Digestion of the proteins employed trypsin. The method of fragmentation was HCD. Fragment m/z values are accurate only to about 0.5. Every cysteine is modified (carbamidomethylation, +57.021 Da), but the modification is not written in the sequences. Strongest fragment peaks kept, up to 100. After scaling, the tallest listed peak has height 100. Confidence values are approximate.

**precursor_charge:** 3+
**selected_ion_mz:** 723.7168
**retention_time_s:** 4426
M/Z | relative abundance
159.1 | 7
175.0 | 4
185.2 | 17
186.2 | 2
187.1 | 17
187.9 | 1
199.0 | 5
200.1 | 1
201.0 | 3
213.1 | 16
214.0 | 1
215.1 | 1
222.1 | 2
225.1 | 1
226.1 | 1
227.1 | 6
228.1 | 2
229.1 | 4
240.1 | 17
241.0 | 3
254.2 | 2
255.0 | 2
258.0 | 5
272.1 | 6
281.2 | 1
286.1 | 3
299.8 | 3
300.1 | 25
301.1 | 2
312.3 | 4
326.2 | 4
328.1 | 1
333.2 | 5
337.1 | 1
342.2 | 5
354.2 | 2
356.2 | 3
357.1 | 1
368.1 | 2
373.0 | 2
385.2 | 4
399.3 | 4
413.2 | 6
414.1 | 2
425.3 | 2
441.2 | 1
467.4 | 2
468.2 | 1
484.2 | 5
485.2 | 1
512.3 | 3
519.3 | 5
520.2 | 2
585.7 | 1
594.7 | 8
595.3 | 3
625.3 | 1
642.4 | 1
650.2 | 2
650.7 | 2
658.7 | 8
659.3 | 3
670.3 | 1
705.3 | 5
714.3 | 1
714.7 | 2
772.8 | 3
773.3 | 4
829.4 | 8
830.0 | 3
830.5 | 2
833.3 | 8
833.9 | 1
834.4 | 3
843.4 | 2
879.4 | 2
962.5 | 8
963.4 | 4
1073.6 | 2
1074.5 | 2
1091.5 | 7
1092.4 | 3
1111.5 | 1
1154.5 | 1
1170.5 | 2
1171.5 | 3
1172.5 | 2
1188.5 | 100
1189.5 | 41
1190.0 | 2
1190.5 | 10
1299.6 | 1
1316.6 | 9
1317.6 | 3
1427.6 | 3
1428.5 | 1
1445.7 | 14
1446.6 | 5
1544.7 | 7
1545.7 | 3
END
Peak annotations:
  175.0 y1 +R
  333.2 y3 +SA
  519.3 y4 +W
  705.3 y5 +W
  833.3 y6 +Q
  1091.5 y8 +EE
  1188.5 y9 +P
  594.7 y9++
  1316.6 y10 +K
  658.7 y10++
  1445.7 y11 +E
  1544.7 y12 +V
  772.8 y12++
  829.4 y13++ +I
  187.1 b2 +GE
  300.1 b3 +I
  413.2 b4 +L
  512.3 b5 +V
  229.1 y2-NH3
  1171.5 y9-NH3
  272.1 a3
  385.2 a4
  414.1 b4 isotope
  520.2 y4 isotope
  1092.4 y8 isotope
  1172.5 y9-NH3 isotope
  1189.5 y9 isotope
  1317.6 y10 isotope
  1446.6 y11 isotope
  1545.7 y12 isotope
ID: GEILVIVEKPEEQWWSAR
Certainty: 0.99
Modifications: none
Formula: C100H153N25O29
Calculated monoisotopic mass: 2168.1266 Da
Share of listed intensity explained: 60%
Cleavages seen: 14 of 17
Observed mass: 2168.129 Da
Residues whose order the peaks leave open: G1-E2, S16-A17